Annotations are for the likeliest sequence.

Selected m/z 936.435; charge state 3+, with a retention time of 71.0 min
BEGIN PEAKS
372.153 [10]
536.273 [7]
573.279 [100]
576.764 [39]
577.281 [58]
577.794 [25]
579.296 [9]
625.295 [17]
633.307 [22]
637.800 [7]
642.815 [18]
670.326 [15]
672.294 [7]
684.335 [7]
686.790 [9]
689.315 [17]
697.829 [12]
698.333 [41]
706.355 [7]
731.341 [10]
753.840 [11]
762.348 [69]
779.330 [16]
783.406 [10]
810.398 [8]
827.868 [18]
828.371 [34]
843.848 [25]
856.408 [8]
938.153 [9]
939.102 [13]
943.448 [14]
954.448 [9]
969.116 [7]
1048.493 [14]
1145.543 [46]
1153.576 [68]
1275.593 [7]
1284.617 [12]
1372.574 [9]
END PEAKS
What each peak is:
670.326 y5+
783.406 y6+ +L
943.448 y7+ +C(cam)
1153.576 y9+ +PL
577.281 y9++
1284.617 y10+ +M
642.815 y10++
810.398 b7+
576.764 b10++ +NNN
633.307 b11++ +I
697.829 b12++ +E
762.348 b13++ +E
827.868 b14++ +M
698.333 y11-H2O++
689.315 b12-NH3++
753.840 b13-NH3++
828.371 b14++ 13C
Putative peptide: LQSC(cam)HLANNNIEEMPLC(cam)LC(cam)YLSK - probable, 90%
Mods: carbamidomethylation on C4, carbamidomethylation on C17 and carbamidomethylation on C19
Calculated monoisotopic mass: 2806.2911 Da
Backbone bonds with an ion: 9 of 22
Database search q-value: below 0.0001

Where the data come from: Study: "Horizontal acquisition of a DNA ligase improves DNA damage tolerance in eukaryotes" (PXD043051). Source organism: Adineta vaga. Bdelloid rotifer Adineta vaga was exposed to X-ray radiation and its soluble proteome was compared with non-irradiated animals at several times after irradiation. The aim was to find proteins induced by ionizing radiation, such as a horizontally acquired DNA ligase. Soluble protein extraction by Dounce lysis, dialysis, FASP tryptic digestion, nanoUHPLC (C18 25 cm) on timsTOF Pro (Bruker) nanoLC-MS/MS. Sample conditions: material: whole animal soluble protein extract. Enzyme used for proteolysis: trypsin. The measurements were made on timsTOF Pro.